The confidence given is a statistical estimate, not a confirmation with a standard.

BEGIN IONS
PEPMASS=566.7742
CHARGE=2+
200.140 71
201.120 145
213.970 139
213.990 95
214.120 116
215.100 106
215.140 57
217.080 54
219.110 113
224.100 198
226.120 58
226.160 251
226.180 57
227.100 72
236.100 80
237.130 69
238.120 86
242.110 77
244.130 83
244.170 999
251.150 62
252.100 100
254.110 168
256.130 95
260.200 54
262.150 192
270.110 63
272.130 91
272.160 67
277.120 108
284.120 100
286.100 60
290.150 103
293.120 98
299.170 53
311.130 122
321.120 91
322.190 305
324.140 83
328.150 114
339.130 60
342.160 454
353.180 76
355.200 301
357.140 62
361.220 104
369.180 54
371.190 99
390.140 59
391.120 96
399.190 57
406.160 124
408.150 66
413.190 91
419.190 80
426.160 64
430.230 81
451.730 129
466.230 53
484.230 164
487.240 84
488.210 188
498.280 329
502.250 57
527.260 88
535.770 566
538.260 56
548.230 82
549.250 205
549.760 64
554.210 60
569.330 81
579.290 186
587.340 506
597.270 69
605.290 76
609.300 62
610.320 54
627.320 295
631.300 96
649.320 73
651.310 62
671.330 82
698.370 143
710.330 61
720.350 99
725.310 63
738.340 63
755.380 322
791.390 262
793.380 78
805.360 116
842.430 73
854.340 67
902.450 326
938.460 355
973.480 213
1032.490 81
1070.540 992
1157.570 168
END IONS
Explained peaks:
ion	m/z
y(2)	244.170
int. FAA	290.150
b(3)-H2O	324.140
b(3)	342.160
y(3)-H2O	355.200
int. FEE	406.160
b(4)	413.190
int. AAFE	419.190
b(5)	484.230
y(4)	502.250
y(9)++	538.260
b(6)	631.300
y(5)	649.320
y(6)	720.350
y(7)	791.390
y(8)	938.460
Putative peptide: GHFAAFEEPK (almost certain)
Chemical formula: C53H73N13O15
Monoisotopic mass: 1131.5349 Da
Explained intensity: 24%
Organism: Rattus norvegicus
Measured neutral mass: 1131.534 Da

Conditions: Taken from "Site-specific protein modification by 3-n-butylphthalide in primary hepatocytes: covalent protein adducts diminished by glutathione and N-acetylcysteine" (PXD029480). The biological source of the sample is Rattus norvegicus. Primary rat hepatocyte proteins digested and analysed by LC-MS/MS on a Q Exactive HF-X to identify 3-OH-NBP-modified Cys, Lys and Ser sites. Digest: trypsin. The experiment used Q Exactive HF-X as its mass spectrometer.